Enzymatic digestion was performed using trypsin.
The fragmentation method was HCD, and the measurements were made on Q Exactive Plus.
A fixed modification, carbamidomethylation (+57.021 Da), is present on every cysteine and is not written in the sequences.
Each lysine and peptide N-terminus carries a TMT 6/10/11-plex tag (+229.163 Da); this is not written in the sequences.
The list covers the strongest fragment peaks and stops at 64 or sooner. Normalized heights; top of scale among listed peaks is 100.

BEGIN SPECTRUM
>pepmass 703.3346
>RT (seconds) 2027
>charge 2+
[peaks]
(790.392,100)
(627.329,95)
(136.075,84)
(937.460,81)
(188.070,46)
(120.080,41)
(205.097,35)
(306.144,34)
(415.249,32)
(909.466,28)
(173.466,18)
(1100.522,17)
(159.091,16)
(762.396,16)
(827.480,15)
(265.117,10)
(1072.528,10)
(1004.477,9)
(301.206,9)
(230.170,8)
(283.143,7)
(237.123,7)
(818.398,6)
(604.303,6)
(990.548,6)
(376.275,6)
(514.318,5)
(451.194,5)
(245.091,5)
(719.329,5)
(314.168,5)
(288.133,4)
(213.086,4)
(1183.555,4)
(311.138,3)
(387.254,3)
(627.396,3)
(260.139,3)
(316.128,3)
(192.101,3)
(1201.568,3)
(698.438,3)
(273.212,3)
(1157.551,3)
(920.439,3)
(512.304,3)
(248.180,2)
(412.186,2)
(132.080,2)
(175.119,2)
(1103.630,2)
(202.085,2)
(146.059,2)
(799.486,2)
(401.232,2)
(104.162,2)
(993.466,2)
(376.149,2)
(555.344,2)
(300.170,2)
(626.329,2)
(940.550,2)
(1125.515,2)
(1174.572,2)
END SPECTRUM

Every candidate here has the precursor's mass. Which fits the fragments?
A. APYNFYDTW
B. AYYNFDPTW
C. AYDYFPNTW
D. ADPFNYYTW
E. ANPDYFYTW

E

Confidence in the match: very high, 99%
Assignments: y1 (205.097), y2 (306.144), b1 (301.206), b2 (415.249), b3 (512.304), b4 (627.329), b5 (790.392), b6 (937.460), b7 (1100.522), b8 (1201.568), y2-H2O (288.133), y3-H2O (451.194), b6-NH3 (920.439), b8-H2O (1183.555), a1 (273.212), a2 (387.254), a5 (762.396), a6 (909.466), a7 (1072.528), internal PD (213.086), internal YT-CO (237.123), internal YT (265.117), internal YF-CO (283.143), internal YF (311.138), internal PDY (376.149), internal FYT (412.186), imm(F) (120.080), imm(Y) (136.075), imm(W) (159.091), whole tag (230.170)